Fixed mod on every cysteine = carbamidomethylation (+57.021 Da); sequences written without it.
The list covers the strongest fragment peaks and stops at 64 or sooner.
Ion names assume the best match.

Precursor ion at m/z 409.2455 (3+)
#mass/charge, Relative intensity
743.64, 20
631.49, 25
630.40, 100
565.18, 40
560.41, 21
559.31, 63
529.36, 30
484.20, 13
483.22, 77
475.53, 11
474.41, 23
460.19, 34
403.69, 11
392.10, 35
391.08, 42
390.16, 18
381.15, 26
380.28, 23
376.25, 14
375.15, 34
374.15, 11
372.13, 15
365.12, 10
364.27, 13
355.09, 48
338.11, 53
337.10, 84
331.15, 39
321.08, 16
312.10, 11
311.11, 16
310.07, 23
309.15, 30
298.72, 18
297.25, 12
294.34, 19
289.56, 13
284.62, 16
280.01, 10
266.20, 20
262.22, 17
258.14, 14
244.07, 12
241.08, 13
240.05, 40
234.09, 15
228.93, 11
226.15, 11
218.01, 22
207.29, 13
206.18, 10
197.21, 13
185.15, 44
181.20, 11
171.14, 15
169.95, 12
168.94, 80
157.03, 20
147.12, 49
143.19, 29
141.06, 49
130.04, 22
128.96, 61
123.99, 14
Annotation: 147.12 = y1; 218.01 = y2; 331.15 = y3; 460.19 = y4; 559.31 = y5; 630.40 = y6; 372.13 = y7²⁺; 529.36 = y10²⁺; 565.18 = y11²⁺; 168.94 = b2; 240.05 = b3; 355.09 = b4; 483.22 = b5; 298.72 = b6²⁺; 337.10 = b4-H2O; 141.06 = a2; 484.20 = b5 iso1; 560.41 = y5 iso1; 631.49 = y6 iso1
Top hit: PAADKLAVELAK
Confidence in the match: almost certain
Molecular formula: C55H96N14O17
Calculated monoisotopic mass: 1224.7078 Da
Matched intensity: 49%
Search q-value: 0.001
Protein match: Malonyl CoA-acyl carrier protein transacylase (fabD, Q8X8I7)
Location: 207-218
Taxon: Escherichia coli
Precursor neutral mass: 1224.715 Da
Order taken from the database: none

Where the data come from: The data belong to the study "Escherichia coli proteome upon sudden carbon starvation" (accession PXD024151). Source organism: Escherichia coli. The sample: material: cells. Proteolysis: trypsin. Spectra from LTQ Orbitrap Elite, fragmentation method CID. Fragments were measured at unit resolution, so match them within 0.5 m/z.